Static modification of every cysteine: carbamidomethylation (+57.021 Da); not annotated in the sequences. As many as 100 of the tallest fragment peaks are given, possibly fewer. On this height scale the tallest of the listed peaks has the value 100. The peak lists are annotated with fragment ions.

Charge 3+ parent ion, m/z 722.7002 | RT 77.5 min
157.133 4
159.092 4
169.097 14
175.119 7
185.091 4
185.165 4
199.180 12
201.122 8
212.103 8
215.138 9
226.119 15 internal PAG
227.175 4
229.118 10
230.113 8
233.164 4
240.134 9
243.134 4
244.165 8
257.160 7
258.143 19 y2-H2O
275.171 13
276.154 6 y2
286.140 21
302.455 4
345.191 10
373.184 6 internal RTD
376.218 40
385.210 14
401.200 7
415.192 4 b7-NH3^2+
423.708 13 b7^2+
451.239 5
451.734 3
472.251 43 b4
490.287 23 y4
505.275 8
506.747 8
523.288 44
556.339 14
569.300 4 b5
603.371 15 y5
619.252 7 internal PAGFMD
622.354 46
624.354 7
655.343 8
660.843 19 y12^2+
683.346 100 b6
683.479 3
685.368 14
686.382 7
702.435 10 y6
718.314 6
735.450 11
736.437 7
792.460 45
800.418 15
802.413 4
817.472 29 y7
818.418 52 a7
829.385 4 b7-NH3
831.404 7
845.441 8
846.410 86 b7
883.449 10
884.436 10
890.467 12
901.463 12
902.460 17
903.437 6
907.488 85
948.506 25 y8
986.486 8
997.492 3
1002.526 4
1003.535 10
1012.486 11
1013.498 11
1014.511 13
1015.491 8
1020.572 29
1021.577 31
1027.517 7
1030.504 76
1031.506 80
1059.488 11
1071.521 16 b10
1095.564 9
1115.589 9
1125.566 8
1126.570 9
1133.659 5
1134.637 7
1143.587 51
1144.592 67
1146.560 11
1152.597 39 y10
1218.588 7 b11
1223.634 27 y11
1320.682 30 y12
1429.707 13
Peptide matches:
  VRTDPNYPAGFMDVITIEK: 0.99
Mods: none; Backbone bonds with an ion: 13 of 18; Neutral mass: 2165.079 Da; Order not shown by the fragments: V1-D4, T16-I17, E18-K19
Probable co-eluting peptide: KLGGTVEDTELIDGIVFTQK, charge 3, m/z 721.72; its peaks: y2 275.171, y3 376.218, y4 523.288, y5 622.354, y7 792.460, b8 800.418, b9 901.463, y8 907.488, y9 1020.572, b10 1030.504, y10 1133.659, b11 1143.587

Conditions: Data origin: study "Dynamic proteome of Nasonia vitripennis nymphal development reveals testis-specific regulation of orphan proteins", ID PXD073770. Taxon: Nasonia vitripennis. Digestion protease: trypsin. Analysis was carried out on Q Exactive HF.